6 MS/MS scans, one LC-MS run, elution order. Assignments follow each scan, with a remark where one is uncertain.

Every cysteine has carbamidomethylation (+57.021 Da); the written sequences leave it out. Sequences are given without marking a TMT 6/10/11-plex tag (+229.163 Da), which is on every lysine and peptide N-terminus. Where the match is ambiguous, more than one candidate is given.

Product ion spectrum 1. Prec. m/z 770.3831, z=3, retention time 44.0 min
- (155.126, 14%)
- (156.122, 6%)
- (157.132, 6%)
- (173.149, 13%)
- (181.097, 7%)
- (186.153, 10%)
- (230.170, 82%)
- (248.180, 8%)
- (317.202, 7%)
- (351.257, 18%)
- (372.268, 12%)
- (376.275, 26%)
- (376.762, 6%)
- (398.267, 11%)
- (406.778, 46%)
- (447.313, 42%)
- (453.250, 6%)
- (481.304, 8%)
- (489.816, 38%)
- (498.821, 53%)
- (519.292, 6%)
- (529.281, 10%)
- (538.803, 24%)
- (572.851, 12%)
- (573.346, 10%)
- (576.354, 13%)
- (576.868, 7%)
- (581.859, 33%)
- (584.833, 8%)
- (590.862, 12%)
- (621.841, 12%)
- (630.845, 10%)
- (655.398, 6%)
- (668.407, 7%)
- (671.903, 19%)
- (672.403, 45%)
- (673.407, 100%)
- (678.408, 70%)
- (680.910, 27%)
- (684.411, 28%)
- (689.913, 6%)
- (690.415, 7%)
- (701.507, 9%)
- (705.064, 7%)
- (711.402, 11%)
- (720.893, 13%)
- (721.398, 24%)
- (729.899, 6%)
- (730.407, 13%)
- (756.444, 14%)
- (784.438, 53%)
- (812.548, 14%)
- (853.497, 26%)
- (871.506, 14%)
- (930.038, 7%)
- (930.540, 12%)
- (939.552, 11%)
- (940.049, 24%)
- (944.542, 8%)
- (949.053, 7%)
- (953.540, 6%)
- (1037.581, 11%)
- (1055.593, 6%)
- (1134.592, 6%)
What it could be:
- KRS(+79.97)PS(+79.97)PSPT(+79.97)PEAK (0.85)
- KRS(+79.97)PS(+79.97)PS(+79.97)PTPEAK (0.10)
Calculated monoisotopic mass: 2308.1239 Da
Explained intensity: 36%
Cleavages seen: 5 of 12
Ions assigned, taking the likeliest candidate:
673.407	y4
230.170	tag ion
406.778	b3-H3PO4²⁺
447.313	y2
853.497	y6-H3PO4
376.275	y1
538.803	b5-H3PO4²⁺
756.444	y5-H3PO4
812.548	b3-H3PO4
576.354	y3
372.268	b2²⁺
1037.581	y8-H3PO4
630.845	b7-H3PO4²⁺
655.398	y4-H2O
519.292	y8-H3PO4²⁺

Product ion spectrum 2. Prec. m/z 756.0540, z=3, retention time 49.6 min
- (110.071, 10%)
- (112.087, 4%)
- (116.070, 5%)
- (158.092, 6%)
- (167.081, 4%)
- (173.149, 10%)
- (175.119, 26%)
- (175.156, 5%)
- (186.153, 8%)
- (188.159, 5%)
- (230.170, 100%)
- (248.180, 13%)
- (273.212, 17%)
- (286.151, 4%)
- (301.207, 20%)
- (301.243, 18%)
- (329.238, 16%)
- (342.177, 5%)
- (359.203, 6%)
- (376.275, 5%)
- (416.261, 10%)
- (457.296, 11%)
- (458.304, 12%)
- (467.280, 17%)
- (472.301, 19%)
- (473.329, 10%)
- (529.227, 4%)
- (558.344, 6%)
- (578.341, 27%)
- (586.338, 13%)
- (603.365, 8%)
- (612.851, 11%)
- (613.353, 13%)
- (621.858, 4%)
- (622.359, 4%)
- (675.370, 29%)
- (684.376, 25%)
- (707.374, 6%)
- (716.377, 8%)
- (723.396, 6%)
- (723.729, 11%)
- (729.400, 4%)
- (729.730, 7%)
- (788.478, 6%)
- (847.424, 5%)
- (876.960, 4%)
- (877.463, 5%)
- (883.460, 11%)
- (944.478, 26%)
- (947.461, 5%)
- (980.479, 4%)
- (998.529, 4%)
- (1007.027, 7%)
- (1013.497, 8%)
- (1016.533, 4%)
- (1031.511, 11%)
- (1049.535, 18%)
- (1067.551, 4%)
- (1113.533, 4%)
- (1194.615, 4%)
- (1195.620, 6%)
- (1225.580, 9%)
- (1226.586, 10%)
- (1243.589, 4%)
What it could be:
- VQEKPDSPGGS(+79.97)TQ(+0.98)IQR (0.85)
- anything else (0.15)
Calculated monoisotopic mass: 2265.1408 Da
Explained intensity: 49%
Cleavages seen: 8 of 15
Ions assigned:
230.170	tag ion
578.341	b6²⁺
175.119	y1
472.301	b4²⁺
301.243	a1
329.238	b1
613.353	b7-H2O²⁺+i
586.338	b3
612.851	b7-H2O²⁺
723.729	precursor-H3PO4³⁺+i
457.296	b2
416.261	y3
1226.586	y12-H3PO4+i
1225.580	y12-H3PO4
1013.497	y10-H3PO4
558.344	a3
723.396	precursor-H3PO4³⁺
158.092	y1-NH3
877.463	b13-H3PO4²⁺+i
876.960	b13-H3PO4²⁺
622.359	b7²⁺+i
621.858	b7²⁺
112.087	imm. R-NH3
286.151	y2-NH3

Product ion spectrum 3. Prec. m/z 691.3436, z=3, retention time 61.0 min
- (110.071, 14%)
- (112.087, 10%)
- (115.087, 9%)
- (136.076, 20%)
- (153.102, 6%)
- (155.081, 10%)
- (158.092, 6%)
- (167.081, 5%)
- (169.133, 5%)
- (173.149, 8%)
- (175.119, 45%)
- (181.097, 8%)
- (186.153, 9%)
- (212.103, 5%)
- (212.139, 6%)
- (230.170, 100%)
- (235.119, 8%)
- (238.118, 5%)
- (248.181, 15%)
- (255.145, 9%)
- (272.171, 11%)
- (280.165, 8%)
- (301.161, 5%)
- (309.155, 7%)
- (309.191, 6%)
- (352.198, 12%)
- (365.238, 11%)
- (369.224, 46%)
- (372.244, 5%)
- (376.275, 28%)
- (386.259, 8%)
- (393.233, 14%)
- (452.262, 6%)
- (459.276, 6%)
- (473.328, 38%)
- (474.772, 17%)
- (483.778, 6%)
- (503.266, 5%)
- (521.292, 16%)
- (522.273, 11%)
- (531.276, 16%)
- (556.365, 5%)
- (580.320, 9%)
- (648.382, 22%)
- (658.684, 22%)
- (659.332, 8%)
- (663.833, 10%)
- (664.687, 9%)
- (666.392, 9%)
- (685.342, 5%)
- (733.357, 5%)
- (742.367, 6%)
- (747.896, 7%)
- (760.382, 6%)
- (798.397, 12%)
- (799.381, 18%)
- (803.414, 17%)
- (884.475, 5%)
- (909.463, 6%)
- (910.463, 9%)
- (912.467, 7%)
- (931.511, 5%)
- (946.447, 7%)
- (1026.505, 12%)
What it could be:
- YQ(+0.98)YGGLNS(+79.97)GRPVTPPR (0.75)
- YQYGGLN(+0.98)S(+79.97)GRPVTPPR (0.10)
- anything else (0.15)
Ions assigned, taking the likeliest candidate:
230.170	tag ion
369.224	y3
175.119	y1
658.684	precursor-H3PO4³⁺
648.382	y6-H2O
136.076	imm. Y
799.381	b5
803.414	b13-H3PO4²⁺
474.772	y9-H3PO4²⁺
393.233	b1
1026.505	b7
352.198	y3-NH3
272.171	y2
365.238	a1
522.273	b2
112.087	imm. R-NH3
255.145	y2-NH3
666.392	y6
912.467	b6
742.367	b4
158.092	y1-NH3
452.262	y4-H2O
884.475	a6
685.342	b3

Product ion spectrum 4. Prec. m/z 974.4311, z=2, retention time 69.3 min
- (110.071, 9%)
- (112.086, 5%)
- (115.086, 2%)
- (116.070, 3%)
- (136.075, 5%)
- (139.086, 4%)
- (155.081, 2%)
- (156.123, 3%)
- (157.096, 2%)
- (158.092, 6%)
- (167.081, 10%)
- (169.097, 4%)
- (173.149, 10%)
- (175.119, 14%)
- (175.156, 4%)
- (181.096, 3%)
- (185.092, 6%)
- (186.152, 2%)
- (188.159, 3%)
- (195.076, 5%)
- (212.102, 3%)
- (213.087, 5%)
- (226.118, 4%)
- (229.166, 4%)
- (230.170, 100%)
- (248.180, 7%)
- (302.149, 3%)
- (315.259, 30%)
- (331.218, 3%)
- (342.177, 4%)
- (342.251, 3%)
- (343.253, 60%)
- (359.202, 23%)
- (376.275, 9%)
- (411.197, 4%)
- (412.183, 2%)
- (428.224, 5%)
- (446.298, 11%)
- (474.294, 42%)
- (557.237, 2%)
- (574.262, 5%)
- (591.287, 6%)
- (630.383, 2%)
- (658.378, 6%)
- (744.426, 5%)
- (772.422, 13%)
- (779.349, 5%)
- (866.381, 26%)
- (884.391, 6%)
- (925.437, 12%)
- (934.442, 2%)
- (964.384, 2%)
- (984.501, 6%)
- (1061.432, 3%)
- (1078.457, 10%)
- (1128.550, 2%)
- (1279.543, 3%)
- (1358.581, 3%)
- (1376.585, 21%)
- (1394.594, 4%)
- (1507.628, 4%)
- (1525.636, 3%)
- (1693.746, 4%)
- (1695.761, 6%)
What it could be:
- LMPSNPDSGMYS(+79.97)PSR (0.99)
Calculated monoisotopic mass: 1946.8470 Da
Explained intensity: 77%
Cleavages seen: 8 of 14
Cleavage: one end was not made by the enzyme
Ions assigned:
230.170	tag ion
343.253	b1
474.294	b2
315.259	a1
866.381	y8-H3PO4
359.202	y3
1376.585	y13-H3PO4
175.119	y1
772.422	b5
925.437	precursor-H3PO4²⁺
446.298	a2
1078.457	y10-H3PO4
167.081	int. PS-H2O
658.378	b4
591.287	y5-H3PO4
158.092	y1-NH3
185.092	int. PS
984.501	b7
136.075	imm. Y
779.349	y7-H3PO4
744.426	a5
213.087	int. PD
428.224	y4-H3PO4
112.086	imm. R-NH3
1507.628	y14-H3PO4
342.177	y3-NH3
1279.543	y12-H3PO4
212.102	int. NP
630.383	a4
157.096	int. PS-CO
1128.550	b9

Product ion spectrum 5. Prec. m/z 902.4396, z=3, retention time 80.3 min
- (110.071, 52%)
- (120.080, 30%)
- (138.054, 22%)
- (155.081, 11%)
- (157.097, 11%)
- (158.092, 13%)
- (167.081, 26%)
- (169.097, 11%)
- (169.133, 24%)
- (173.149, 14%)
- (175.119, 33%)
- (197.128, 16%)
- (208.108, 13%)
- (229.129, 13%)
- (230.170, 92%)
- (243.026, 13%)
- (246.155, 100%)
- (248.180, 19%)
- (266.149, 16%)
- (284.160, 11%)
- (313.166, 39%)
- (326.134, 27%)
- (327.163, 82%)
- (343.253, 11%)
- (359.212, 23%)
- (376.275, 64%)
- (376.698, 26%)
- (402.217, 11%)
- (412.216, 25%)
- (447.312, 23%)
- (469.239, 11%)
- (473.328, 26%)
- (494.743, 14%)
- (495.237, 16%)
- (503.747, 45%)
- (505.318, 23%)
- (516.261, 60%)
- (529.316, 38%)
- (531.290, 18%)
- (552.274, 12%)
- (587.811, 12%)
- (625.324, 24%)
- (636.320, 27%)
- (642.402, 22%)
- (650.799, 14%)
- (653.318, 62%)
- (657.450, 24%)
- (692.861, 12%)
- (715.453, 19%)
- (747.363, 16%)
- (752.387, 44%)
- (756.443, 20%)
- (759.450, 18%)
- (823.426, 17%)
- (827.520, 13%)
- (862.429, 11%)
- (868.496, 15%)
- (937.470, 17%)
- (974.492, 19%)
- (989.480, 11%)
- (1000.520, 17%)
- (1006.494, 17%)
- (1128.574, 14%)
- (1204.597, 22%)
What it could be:
- N(+0.98)GNHVANS(+79.97)PVSIMVVQSEIGDAR at M+1 (0.40)
- anything else (0.60)
Ions assigned:
246.155	y2
230.170	tag ion
327.163	b4²⁺
653.318	b4
516.261	b3
110.071	imm. H
503.747	b8-H3PO4²⁺
752.387	b5
175.119	y1
376.698	b5²⁺
412.216	b6²⁺
169.133	int. PV-CO
625.324	a4
1204.597	y11
974.492	y9
531.290	y5
1006.494	b8-H3PO4
937.470	b7
823.426	b6
747.363	y7
266.149	y5²⁺
197.128	int. PV
650.799	b10²⁺
158.092	y1-NH3
229.129	y2-NH3
552.274	b9-H3PO4²⁺
469.239	b7²⁺
284.160	int. PVS
402.217	b2

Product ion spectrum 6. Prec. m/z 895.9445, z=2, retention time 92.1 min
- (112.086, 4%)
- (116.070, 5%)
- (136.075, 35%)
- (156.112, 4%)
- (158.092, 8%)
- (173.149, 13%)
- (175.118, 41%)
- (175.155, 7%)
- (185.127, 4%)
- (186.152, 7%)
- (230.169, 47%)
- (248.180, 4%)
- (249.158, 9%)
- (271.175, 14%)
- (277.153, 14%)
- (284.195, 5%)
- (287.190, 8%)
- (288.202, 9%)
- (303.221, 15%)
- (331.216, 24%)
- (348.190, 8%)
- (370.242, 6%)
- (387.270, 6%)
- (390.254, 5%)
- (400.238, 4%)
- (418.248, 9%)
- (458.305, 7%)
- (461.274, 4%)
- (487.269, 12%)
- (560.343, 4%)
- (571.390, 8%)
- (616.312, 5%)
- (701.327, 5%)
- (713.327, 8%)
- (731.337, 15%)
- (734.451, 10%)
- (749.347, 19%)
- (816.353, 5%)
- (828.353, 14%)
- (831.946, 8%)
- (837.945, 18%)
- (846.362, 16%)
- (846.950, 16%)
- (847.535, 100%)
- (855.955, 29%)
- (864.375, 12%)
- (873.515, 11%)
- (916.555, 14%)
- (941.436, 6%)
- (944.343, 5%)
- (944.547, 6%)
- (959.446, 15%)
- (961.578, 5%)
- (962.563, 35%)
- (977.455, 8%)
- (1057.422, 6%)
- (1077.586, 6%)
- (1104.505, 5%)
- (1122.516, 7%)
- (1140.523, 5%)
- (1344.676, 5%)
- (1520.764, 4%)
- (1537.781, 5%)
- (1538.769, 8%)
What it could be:
- TSS(+79.97)EDNLYLAVLR at M+1 (0.80)
- TSSEDN(+0.98)LY(+79.97)LAVLR (0.10)
Ions assigned, taking the likeliest candidate:
847.535	y7
230.169	tag ion
175.118	y1
136.075	imm. Y
331.216	b1
731.337	b5-H3PO4
303.221	a1
277.153	int. LY
271.175	y2-NH3
487.269	b3-H3PO4
734.451	y6
418.248	b2
288.202	y2
249.158	int. LY-CO
158.092	y1-NH3
571.390	y5
348.190	int. YLA
458.305	y4
370.242	y3-NH3
944.547	y8-NH3
387.270	y3
390.254	a2
284.195	int. LAV
961.578	y8
616.312	b4-H3PO4
400.238	b2-H2O
461.274	int. LYLA
185.127	int. LA
112.086	imm. R-NH3

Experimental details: The sample under study is from Homo sapiens. Four biliary tract cancer cell lines were treated with the LAT1-specific inhibitor JPH203 to examine changes in protein expression and phosphorylation signalling. Treated and control samples of each cell line were labelled with tandem mass tags and analysed as whole proteome and as IMAC-enriched phosphoproteome, each labelled set split into several fractions. Sample conditions: strain: HuCCT1; material: biliary tract cancer cells; extract: IMAC phosphopeptide enrichment. Proteolysis was carried out with trypsin. Instrument of acquisition: Q Exactive.